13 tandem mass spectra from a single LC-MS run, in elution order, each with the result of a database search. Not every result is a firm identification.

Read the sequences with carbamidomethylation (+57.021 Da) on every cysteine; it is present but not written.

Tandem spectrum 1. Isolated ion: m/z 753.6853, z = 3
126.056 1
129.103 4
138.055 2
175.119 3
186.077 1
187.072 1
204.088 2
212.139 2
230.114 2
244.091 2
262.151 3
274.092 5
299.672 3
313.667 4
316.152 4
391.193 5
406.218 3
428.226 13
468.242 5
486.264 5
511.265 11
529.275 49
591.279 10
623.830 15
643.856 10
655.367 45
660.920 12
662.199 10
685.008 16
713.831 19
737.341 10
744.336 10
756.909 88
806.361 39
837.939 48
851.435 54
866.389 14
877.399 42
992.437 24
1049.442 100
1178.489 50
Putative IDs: {"RGVDTPPQTQEGDASQAEESR as its M+1 isotope": "99%"}
Explained intensity: 56%; Precursor neutral mass: 2258.034 Da (M+1 peak)
Labelled peaks:
126.056 1 ?
129.103 4 ?
138.055 2 ?
175.119 3 y1
186.077 1 ?
187.072 1 internal EG
204.088 2 ?
212.139 2 ?
230.114 2 internal QT
244.091 2 internal GDA
262.151 3 y2
274.092 5 ?
299.672 3 ?
313.667 4 b6²⁺
316.152 4 internal VDT
391.193 5 y3
406.218 3 ?
428.226 13 b4
468.242 5 b9-NH3²⁺
486.264 5 ?
511.265 11 b5-H2O
529.275 49 b5
591.279 10 y5
623.830 15 ?
643.856 10 ?
655.367 45 ?
660.920 12 ?
662.199 10 ?
685.008 16 ?
713.831 19 ?
737.341 10 ?
744.336 10 ?
756.909 88 ?
806.361 39 y7
837.939 48 ?
851.435 54 b8
866.389 14 ?
877.399 42 y8
992.437 24 y9
1049.442 100 y10
1178.489 50 y11

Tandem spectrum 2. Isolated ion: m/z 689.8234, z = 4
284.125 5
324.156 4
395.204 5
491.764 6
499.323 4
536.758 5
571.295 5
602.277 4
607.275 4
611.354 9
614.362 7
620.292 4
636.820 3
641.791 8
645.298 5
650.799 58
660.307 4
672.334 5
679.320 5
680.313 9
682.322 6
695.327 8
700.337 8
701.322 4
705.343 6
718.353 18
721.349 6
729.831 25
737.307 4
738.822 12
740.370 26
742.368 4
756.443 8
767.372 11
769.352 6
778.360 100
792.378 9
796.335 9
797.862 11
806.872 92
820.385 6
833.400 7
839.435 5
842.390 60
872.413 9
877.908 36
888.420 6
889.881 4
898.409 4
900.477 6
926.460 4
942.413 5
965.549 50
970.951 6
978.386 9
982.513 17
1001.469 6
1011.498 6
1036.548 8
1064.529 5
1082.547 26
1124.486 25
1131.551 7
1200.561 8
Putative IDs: {"GVHTPPEPGEAAGPGTPGEEEGRGEGQR as its M+1 isotope": "90%"}
Explained intensity: 56%; Source protein: Cleavage and polyadenylation specificity factor subunit 2 (BN1205_070500, V4Z8X8); Location: 146-173; Precursor neutral mass: 2755.264 Da (M+1 peak)
Labelled peaks:
284.125 5 internal EPG
324.156 4 internal PPE
395.204 5 b4
491.764 6 ?
499.323 4 ?
536.758 5 b11²⁺
571.295 5 b6-H2O
602.277 4 y11²⁺
607.275 4 internal PPEPGE
611.354 9 ?
614.362 7 ?
620.292 4 ?
636.820 3 ?
641.791 8 y12-H2O²⁺
645.298 5 ?
650.799 58 y12²⁺
660.307 4 ?
672.334 5 ?
679.320 5 ?
680.313 9 ?
682.322 6 ?
695.327 8 ?
700.337 8 b7-H2O
701.322 4 y13²⁺
705.343 6 ?
718.353 18 b7
721.349 6 ?
729.831 25 y14²⁺
737.307 4 ?
738.822 12 ?
740.370 26 ?
742.368 4 y7-NH3
756.443 8 ?
767.372 11 ?
769.352 6 y15-H2O²⁺
778.360 100 y15²⁺
792.378 9 ?
796.335 9 ?
797.862 11 y16-H2O²⁺
806.872 92 y16²⁺
820.385 6 ?
833.400 7 ?
839.435 5 ?
842.390 60 y17²⁺
872.413 9 ?
877.908 36 y18²⁺
888.420 6 ?
889.881 4 ?
898.409 4 ?
900.477 6 ?
926.460 4 ?
942.413 5 ?
965.549 50 ?
970.951 6 ?
978.386 9 ?
982.513 17 ?
1001.469 6 b10
1011.498 6 ?
1036.548 8 ?
1064.529 5 ?
1082.547 26 ?
1124.486 25 ?
1131.551 7 ?
1200.561 8 b13

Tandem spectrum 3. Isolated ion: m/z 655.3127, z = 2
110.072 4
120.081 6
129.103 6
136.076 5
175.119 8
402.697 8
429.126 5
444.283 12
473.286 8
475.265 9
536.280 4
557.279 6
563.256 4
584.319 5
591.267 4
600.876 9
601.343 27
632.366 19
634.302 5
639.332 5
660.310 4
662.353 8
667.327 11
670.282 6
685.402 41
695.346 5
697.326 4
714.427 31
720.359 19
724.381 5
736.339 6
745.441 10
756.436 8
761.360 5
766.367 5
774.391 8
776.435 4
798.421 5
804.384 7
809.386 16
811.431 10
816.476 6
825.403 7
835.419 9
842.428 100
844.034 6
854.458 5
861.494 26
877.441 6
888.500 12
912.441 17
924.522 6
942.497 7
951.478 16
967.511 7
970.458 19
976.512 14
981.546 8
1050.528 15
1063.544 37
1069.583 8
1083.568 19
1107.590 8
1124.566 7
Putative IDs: {"EDSDFLQNAIR as its M+2 isotope": "90%"}
Explained intensity: 22%; Precursor neutral mass: 1308.611 Da (M+2 peak)
Labelled peaks:
110.072 4 ?
120.081 6 imm. F
129.103 6 ?
136.076 5 ?
175.119 8 y1
402.697 8 ?
429.126 5 b4-H2O
444.283 12 ?
473.286 8 y4
475.265 9 ?
536.280 4 ?
557.279 6 ?
563.256 4 ?
584.319 5 y5-NH3
591.267 4 ?
600.876 9 ?
601.343 27 y5
632.366 19 ?
634.302 5 ?
639.332 5 ?
660.310 4 ?
662.353 8 ?
667.327 11 ?
670.282 6 ?
685.402 41 ?
695.346 5 ?
697.326 4 ?
714.427 31 y6
720.359 19 ?
724.381 5 ?
736.339 6 ?
745.441 10 ?
756.436 8 ?
761.360 5 ?
766.367 5 ?
774.391 8 ?
776.435 4 ?
798.421 5 ?
804.384 7 ?
809.386 16 ?
811.431 10 ?
816.476 6 ?
825.403 7 ?
835.419 9 ?
842.428 100 ?
844.034 6 ?
854.458 5 ?
861.494 26 y7
877.441 6 ?
888.500 12 ?
912.441 17 ?
924.522 6 ?
942.497 7 ?
951.478 16 ?
967.511 7 ?
970.458 19 ?
976.512 14 y8
981.546 8 ?
1050.528 15 ?
1063.544 37 y9
1069.583 8 ?
1083.568 19 ?
1107.590 8 ?
1124.566 7 ?

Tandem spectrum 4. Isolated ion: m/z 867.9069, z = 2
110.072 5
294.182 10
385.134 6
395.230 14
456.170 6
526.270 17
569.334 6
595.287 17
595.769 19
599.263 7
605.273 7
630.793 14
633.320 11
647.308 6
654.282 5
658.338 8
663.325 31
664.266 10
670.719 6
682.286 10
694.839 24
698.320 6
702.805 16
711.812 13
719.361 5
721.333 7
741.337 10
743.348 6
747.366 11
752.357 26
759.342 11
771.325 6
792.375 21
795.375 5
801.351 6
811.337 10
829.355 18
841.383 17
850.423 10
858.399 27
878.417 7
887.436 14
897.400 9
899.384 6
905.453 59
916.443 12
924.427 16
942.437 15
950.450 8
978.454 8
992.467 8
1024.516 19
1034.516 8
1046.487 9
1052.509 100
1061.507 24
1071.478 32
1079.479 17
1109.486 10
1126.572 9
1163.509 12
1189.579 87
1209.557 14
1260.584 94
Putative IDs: {"ETN(deam)GAAHFLEHMTFK as its M+1 isotope": "90%"}
Explained intensity: 59%; Precursor neutral mass: 1733.799 Da (M+1 peak)
Labelled peaks:
110.072 5 imm. H
294.182 10 y2
385.134 6 b4-H2O
395.230 14 y3
456.170 6 b5-H2O
526.270 17 y4
569.334 6 ?
595.287 17 y9²⁺
595.769 19 b11-H2O²⁺
599.263 7 ?
605.273 7 ?
630.793 14 ?
633.320 11 ?
647.308 6 ?
654.282 5 a7
658.338 8 ?
663.325 31 y5
664.266 10 b7-H2O
670.719 6 ?
682.286 10 b7
694.839 24 y12²⁺
698.320 6 ?
702.805 16 ?
711.812 13 b13-H2O²⁺
719.361 5 ?
721.333 7 ?
741.337 10 ?
743.348 6 y13-H2O²⁺
747.366 11 ?
752.357 26 y13²⁺
759.342 11 ?
771.325 6 ?
792.375 21 y6
795.375 5 ?
801.351 6 a8
811.337 10 b8-H2O
829.355 18 b8
841.383 17 ?
850.423 10 ?
858.399 27 parent-H2O²⁺
878.417 7 ?
887.436 14 y7-H2O
897.400 9 ?
899.384 6 ?
905.453 59 y7
916.443 12 ?
924.427 16 b9-H2O
942.437 15 b9
950.450 8 ?
978.454 8 ?
992.467 8 ?
1024.516 19 ?
1034.516 8 y8-H2O
1046.487 9 ?
1052.509 100 y8
1061.507 24 ?
1071.478 32 b10
1079.479 17 ?
1109.486 10 ?
1126.572 9 ?
1163.509 12 ?
1189.579 87 y9
1209.557 14 ?
1260.584 94 ?

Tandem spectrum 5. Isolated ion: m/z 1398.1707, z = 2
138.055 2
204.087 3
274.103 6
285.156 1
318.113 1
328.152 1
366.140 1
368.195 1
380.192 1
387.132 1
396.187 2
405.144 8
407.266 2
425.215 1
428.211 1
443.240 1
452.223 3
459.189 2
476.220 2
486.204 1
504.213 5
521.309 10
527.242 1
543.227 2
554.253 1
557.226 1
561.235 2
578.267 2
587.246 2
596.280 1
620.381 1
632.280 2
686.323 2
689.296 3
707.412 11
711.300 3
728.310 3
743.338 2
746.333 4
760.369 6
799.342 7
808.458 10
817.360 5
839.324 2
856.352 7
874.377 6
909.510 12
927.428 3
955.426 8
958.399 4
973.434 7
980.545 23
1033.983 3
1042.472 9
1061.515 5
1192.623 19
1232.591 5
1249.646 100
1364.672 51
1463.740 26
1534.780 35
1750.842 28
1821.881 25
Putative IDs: {"SGEMVGQGAGVASEAVDGPDATTSVNFLK as its M+1 isotope": "99%"}
Explained intensity: 83%; Source protein: glutamine--tRNA ligase (BN1205_007070, B6KTZ0); Location: 231-259; Precursor neutral mass: 2794.327 Da (M+1 peak)
Labelled peaks:
138.055 2 ?
204.087 3 ?
274.103 6 b3
285.156 1 internal VGQ
318.113 1 internal GEM
328.152 1 ?
366.140 1 ?
368.195 1 ?
380.192 1 ?
387.132 1 b4-H2O
396.187 2 ?
405.144 8 b4
407.266 2 y3
425.215 1 ?
428.211 1 ?
443.240 1 ?
452.223 3 ?
459.189 2 ?
476.220 2 a5
486.204 1 b5-H2O
504.213 5 b5
521.309 10 y4
527.242 1 ?
543.227 2 b6-H2O
554.253 1 ?
557.226 1 ?
561.235 2 b6
578.267 2 ?
587.246 2 ?
596.280 1 ?
620.381 1 y5
632.280 2 ?
686.323 2 ?
689.296 3 b7
707.412 11 y6
711.300 3 ?
728.310 3 b8-H2O
743.338 2 ?
746.333 4 ?
760.369 6 ?
799.342 7 b9-H2O
808.458 10 y7
817.360 5 b9
839.324 2 ?
856.352 7 ?
874.377 6 b10
909.510 12 y8
927.428 3 ?
955.426 8 b11-H2O
958.399 4 ?
973.434 7 b11
980.545 23 y9
1033.983 3 ?
1042.472 9 ?
1061.515 5 ?
1192.623 19 y11
1232.591 5 ?
1249.646 100 y12
1364.672 51 y13
1463.740 26 y14
1534.780 35 y15
1750.842 28 y17
1821.881 25 y18

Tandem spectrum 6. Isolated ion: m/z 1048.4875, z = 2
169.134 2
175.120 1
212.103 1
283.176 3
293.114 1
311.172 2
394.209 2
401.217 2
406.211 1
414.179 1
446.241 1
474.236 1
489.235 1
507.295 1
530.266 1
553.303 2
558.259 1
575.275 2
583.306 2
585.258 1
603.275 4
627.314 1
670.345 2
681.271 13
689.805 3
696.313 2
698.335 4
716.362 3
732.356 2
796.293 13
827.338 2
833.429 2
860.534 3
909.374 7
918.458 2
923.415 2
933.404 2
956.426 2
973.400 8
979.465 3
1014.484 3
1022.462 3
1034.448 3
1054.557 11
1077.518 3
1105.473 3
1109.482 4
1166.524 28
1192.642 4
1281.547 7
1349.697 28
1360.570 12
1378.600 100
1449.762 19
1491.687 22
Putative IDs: {"GGPVYELPDGSLLDCDCVK as its M+2 isotope": "99%"}
Explained intensity: 60%; Source protein: Actin-like family protein ARP4a, putative (BN1205_056320, B9QIU0); Location: 547-565; Precursor neutral mass: 2094.960 Da (M+2 peak)
Labelled peaks:
169.134 2 ?
175.120 1 ?
212.103 1 b3
283.176 3 a4
293.114 1 internal YE
311.172 2 b4
394.209 2 ?
401.217 2 ?
406.211 1 y3
414.179 1 ?
446.241 1 a5
474.236 1 b5
489.235 1 internal PVYE
507.295 1 ?
530.266 1 ?
553.303 2 ?
558.259 1 ?
575.275 2 ?
583.306 2 internal PDGSLL
585.258 1 ?
603.275 4 b6
627.314 1 ?
670.345 2 ?
681.271 13 y5
689.805 3 y12²⁺
696.313 2 ?
698.335 4 ?
716.362 3 b7
732.356 2 ?
796.293 13 y6
827.338 2 ?
833.429 2 ?
860.534 3 ?
909.374 7 y7
918.458 2 ?
923.415 2 ?
933.404 2 ?
956.426 2 ?
973.400 8 ?
979.465 3 ?
1014.484 3 ?
1022.462 3 y8
1034.448 3 ?
1054.557 11 ?
1077.518 3 ?
1105.473 3 ?
1109.482 4 ?
1166.524 28 y10
1192.642 4 ?
1281.547 7 y11
1349.697 28 ?
1360.570 12 ?
1378.600 100 y12
1449.762 19 ?
1491.687 22 y13

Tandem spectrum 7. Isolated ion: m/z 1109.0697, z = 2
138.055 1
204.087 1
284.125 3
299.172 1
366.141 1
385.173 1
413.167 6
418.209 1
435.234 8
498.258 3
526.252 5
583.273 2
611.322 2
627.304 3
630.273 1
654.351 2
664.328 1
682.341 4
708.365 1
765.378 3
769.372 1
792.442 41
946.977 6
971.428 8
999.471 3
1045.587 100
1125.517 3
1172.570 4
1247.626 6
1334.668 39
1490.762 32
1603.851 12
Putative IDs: {"TVPADELGVSSDPGVPFIPYR as its M+1 isotope": "90%"}
Explained intensity: 85%; Source protein: Putative transmembrane protein (BN1205_096520, A0A125YMK8); Location: 488-508; Precursor neutral mass: 2216.125 Da (M+1 peak)
Labelled peaks:
138.055 1 ?
204.087 1 ?
284.125 3 internal PAD
299.172 1 ?
366.141 1 ?
385.173 1 ?
413.167 6 internal PADE
418.209 1 y3-NH3
435.234 8 y3
498.258 3 ?
526.252 5 internal PADEL
583.273 2 internal PADELG
611.322 2 ?
627.304 3 ?
630.273 1 ?
654.351 2 ?
664.328 1 ?
682.341 4 ?
708.365 1 b7-H2O
765.378 3 b8-H2O
769.372 1 ?
792.442 41 y6
946.977 6 ?
971.428 8 ?
999.471 3 ?
1045.587 100 y9
1125.517 3 ?
1172.570 4 ?
1247.626 6 y11
1334.668 39 y12
1490.762 32 y14
1603.851 12 y15

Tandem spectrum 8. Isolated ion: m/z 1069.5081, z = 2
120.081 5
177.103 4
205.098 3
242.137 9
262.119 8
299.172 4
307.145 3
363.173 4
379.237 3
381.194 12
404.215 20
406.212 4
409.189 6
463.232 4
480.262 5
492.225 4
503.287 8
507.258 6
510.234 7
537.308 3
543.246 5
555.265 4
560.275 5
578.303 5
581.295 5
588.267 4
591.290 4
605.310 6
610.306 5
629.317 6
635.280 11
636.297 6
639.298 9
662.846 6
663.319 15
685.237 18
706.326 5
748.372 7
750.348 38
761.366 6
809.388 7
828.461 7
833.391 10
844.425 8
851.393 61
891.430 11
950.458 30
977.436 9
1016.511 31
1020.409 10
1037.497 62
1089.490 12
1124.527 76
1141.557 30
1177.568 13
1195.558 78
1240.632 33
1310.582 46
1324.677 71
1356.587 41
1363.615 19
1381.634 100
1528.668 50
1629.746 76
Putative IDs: {"GFGFVTFADASSVTSCVGAEK as its M+1 isotope": "99%"}
Explained intensity: 58%; Precursor neutral mass: 2137.002 Da (M+1 peak)
Labelled peaks:
120.081 5 imm. F
177.103 4 a2
205.098 3 b2
242.137 9 ?
262.119 8 b3
299.172 4 ?
307.145 3 ?
363.173 4 ?
379.237 3 ?
381.194 12 a4
404.215 20 y4
406.212 4 ?
409.189 6 b4
463.232 4 ?
480.262 5 ?
492.225 4 ?
503.287 8 y5
507.258 6 ?
510.234 7 ?
537.308 3 ?
543.246 5 ?
555.265 4 ?
560.275 5 ?
578.303 5 ?
581.295 5 ?
588.267 4 ?
591.290 4 b6-H2O
605.310 6 ?
610.306 5 ?
629.317 6 ?
635.280 11 ?
636.297 6 ?
639.298 9 ?
662.846 6 ?
663.319 15 y6
685.237 18 ?
706.326 5 ?
748.372 7 ?
750.348 38 y7
761.366 6 ?
809.388 7 ?
828.461 7 ?
833.391 10 y8-H2O
844.425 8 ?
851.393 61 y8
891.430 11 ?
950.458 30 y9
977.436 9 ?
1016.511 31 ?
1020.409 10 ?
1037.497 62 y10
1089.490 12 ?
1124.527 76 y11
1141.557 30 ?
1177.568 13 ?
1195.558 78 y12
1240.632 33 ?
1310.582 46 y13
1324.677 71 ?
1356.587 41 ?
1363.615 19 y14-H2O
1381.634 100 y14
1528.668 50 ?
1629.746 76 y16

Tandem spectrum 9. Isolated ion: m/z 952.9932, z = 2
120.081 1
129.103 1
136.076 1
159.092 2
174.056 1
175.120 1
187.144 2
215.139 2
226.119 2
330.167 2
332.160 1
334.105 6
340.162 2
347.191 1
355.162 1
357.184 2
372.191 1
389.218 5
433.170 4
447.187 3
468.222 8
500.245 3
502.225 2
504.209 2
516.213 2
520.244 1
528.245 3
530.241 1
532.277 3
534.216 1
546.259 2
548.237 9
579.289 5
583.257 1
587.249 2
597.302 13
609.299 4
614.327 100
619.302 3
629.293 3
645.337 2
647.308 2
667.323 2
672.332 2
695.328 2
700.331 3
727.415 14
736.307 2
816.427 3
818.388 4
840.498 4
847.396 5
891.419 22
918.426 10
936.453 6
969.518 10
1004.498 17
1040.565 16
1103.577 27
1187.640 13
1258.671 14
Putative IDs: {"TIDW(diox)VAFAEIIPQNQK": "90%"}
Mass error: +2.0 ppm; Explained intensity: 69%; Source protein: ATP synthase peripheral stalk subunit d, mitochondrial (ATP5PD, O75947); Location: 10-25; Precursor neutral mass: 1903.972 Da
Labelled peaks:
120.081 1 imm. F
129.103 1 y1-H2O
136.076 1 ?
159.092 2 imm. W
174.056 1 ?
175.120 1 ?
187.144 2 a2
215.139 2 b2
226.119 2 internal PQ
330.167 2 b3
332.160 1 ?
334.105 6 internal DW(diox)
340.162 2 internal PQN
347.191 1 ?
355.162 1 ?
357.184 2 ?
372.191 1 y3-NH3
389.218 5 y3
433.170 4 internal DW(diox)V
447.187 3 internal IDW(diox)
468.222 8 internal PQNQ
500.245 3 y4-NH3
502.225 2 ?
504.209 2 internal DW(diox)VA
516.213 2 ?
520.244 1 a4
528.245 3 ?
530.241 1 ?
532.277 3 ?
534.216 1 ?
546.259 2 internal IDW(diox)V
548.237 9 b4
579.289 5 ?
583.257 1 ?
587.249 2 ?
597.302 13 y5-NH3
609.299 4 ?
614.327 100 y5
619.302 3 ?
629.293 3 b5-H2O
645.337 2 ?
647.308 2 b5
667.323 2 ?
672.332 2 ?
695.328 2 ?
700.331 3 b6-H2O
727.415 14 y6
736.307 2 ?
816.427 3 ?
818.388 4 ?
840.498 4 y7
847.396 5 b7-H2O
891.419 22 ?
918.426 10 b8-H2O
936.453 6 b8
969.518 10 y8
1004.498 17 ?
1040.565 16 y9
1103.577 27 ?
1187.640 13 y10
1258.671 14 y11

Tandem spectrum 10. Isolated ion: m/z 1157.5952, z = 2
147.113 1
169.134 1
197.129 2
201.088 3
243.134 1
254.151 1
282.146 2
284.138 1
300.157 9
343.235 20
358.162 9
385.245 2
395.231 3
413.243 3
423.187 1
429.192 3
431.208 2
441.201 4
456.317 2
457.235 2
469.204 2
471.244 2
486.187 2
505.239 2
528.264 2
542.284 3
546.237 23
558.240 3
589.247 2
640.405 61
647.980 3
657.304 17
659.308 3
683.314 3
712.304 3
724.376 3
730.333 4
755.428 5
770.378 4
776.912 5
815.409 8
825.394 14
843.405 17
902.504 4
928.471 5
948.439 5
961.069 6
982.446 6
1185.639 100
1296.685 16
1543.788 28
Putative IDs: {"EAVIEDITEQPWFDPSIPVK as its M+1 isotope": "99%"}
Explained intensity: 74%; Source protein: U4/U6 small nuclear ribonucleoprotein, putative (BN1205_070080, A0A0F7V9Y0); Location: 277-296; Precursor neutral mass: 2313.176 Da (M+1 peak)
Labelled peaks:
147.113 1 y1
169.134 1 internal PV-CO
197.129 2 internal PV
201.088 3 b2
243.134 1 internal IE
254.151 1 ?
282.146 2 b3-H2O
284.138 1 internal PW
300.157 9 b3
343.235 20 y3
358.162 9 internal IED
385.245 2 a4
395.231 3 b4-H2O
413.243 3 b4
423.187 1 ?
429.192 3 ?
431.208 2 internal PWF
441.201 4 ?
456.317 2 y4
457.235 2 ?
469.204 2 ?
471.244 2 internal IEDI
486.187 2 ?
505.239 2 ?
528.264 2 ?
542.284 3 b5
546.237 23 internal PWFD
558.240 3 ?
589.247 2 ?
640.405 61 y6
647.980 3 ?
657.304 17 b6
659.308 3 ?
683.314 3 ?
712.304 3 ?
724.376 3 ?
730.333 4 ?
755.428 5 y7
770.378 4 ?
776.912 5 ?
815.409 8 ?
825.394 14 ?
843.405 17 ?
902.504 4 y8
928.471 5 ?
948.439 5 ?
961.069 6 ?
982.446 6 ?
1185.639 100 y10
1296.685 16 y11-NH3
1543.788 28 y13

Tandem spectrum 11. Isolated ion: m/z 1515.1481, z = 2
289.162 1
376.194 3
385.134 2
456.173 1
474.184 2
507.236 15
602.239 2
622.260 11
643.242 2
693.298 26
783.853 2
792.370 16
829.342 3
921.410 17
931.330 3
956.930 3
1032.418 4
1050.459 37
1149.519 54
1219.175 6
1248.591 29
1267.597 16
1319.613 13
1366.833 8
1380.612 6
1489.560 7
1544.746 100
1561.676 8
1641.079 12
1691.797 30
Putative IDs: {"GDTEAQSGTGDDSDFPQAVVEEVADMSGGR as its M+2 isotope": "99%"}
Explained intensity: 82%; Precursor neutral mass: 3028.282 Da (M+2 peak)
Labelled peaks:
289.162 1 y3
376.194 3 y4
385.134 2 b4-H2O
456.173 1 b5-H2O
474.184 2 b5
507.236 15 y5
602.239 2 b6
622.260 11 y6
643.242 2 ?
693.298 26 y7
783.853 2 ?
792.370 16 y8
829.342 3 b9-H2O
921.410 17 y9
931.330 3 ?
956.930 3 ?
1032.418 4 ?
1050.459 37 y10
1149.519 54 y11
1219.175 6 ?
1248.591 29 y12
1267.597 16 ?
1319.613 13 y13
1366.833 8 ?
1380.612 6 ?
1489.560 7 ?
1544.746 100 y15
1561.676 8 ?
1641.079 12 ?
1691.797 30 y16

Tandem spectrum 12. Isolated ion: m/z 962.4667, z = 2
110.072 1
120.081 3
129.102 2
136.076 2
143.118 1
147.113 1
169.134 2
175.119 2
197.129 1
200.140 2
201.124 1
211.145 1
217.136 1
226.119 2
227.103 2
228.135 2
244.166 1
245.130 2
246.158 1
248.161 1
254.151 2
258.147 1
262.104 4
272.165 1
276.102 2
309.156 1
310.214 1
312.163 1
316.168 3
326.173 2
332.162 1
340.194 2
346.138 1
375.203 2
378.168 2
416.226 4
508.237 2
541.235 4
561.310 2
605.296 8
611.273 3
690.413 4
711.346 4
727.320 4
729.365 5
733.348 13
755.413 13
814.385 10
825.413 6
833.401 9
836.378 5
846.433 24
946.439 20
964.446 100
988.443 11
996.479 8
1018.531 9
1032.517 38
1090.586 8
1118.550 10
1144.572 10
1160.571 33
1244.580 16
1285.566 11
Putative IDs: {"NLSGM(ox)LMQWIQTEEAR as its M+1 isotope": "50%", "NLSGMLM(ox)QWIQTEEAR as its M+1 isotope": "45%"}
These differ only in where the modification sits.
Source protein: Lysine decarboxylase domain-containing protein (BN1205_060750, B9Q6L3); Location: 149-164; Precursor neutral mass: 1922.919 Da (M+1 peak)
Labelled peaks for the first candidate:
110.072 1 ?
120.081 3 ?
129.102 2 ?
136.076 2 ?
143.118 1 ?
147.113 1 ?
169.134 2 ?
175.119 2 y1
197.129 1 ?
200.140 2 a2
201.124 1 ?
211.145 1 ?
217.136 1 ?
226.119 2 ?
227.103 2 ?
228.135 2 b2
244.166 1 ?
245.130 2 ?
246.158 1 y2
248.161 1 ?
254.151 2 ?
258.147 1 internal LSG
262.104 4 ?
272.165 1 ?
276.102 2 ?
309.156 1 ?
310.214 1 ?
312.163 1 ?
316.168 3 ?
326.173 2 ?
332.162 1 ?
340.194 2 ?
346.138 1 ?
375.203 2 y3
378.168 2 ?
416.226 4 ?
508.237 2 ?
541.235 4 ?
561.310 2 ?
605.296 8 y5
611.273 3 ?
690.413 4 ?
711.346 4 ?
727.320 4 ?
729.365 5 ?
733.348 13 y6
755.413 13 ?
814.385 10 ?
825.413 6 ?
833.401 9 ?
836.378 5 ?
846.433 24 y7
946.439 20 ?
964.446 100 ?
988.443 11 ?
996.479 8 ?
1018.531 9 ?
1032.517 38 y8
1090.586 8 ?
1118.550 10 ?
1144.572 10 ?
1160.571 33 y9
1244.580 16 ?
1285.566 11 ?

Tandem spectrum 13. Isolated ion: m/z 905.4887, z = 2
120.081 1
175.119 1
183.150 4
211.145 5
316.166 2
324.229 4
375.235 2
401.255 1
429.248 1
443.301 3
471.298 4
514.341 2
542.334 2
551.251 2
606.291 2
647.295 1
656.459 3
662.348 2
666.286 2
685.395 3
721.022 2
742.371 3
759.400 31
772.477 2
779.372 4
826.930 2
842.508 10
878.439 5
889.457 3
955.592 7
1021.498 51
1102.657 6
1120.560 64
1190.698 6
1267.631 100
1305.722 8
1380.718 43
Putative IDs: {"FAPLLFVDFPGTESLR as its M+1 isotope": "99%"}
Explained intensity: 83%; Precursor neutral mass: 1808.963 Da (M+1 peak)
Labelled peaks:
120.081 1 imm. F
175.119 1 y1
183.150 4 internal PL-CO
211.145 5 internal PL
316.166 2 b3
324.229 4 internal PLL
375.235 2 y3
401.255 1 a4
429.248 1 b4
443.301 3 ?
471.298 4 internal PLLF
514.341 2 a5
542.334 2 b5
551.251 2 ?
606.291 2 ?
647.295 1 ?
656.459 3 ?
662.348 2 y6
666.286 2 ?
685.395 3 internal PLLFVD
721.022 2 ?
742.371 3 y7-NH3
759.400 31 y7
772.477 2 ?
779.372 4 ?
826.930 2 ?
842.508 10 ?
878.439 5 ?
889.457 3 ?
955.592 7 ?
1021.498 51 y9
1102.657 6 ?
1120.560 64 y10
1190.698 6 ?
1267.631 100 y11
1305.722 8 ?
1380.718 43 y12

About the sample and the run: The study covers Homo sapiens and Toxoplasma gondii RH. The sample: strain: RH AP2XII-1 mAID / AP2XI-2 mAID; material: infected human foreskin fibroblast cells; genotype: AP2XII-1 and AP2XI-2 conditional double knockdown (auxin-inducible degron); treatment: indole-3-acetic acid (AP2 depletion); time: 48 h; medium: DMEM with 10% fetal bovine serum. Digestion was done with trypsin. Instrument = Q Exactive HF.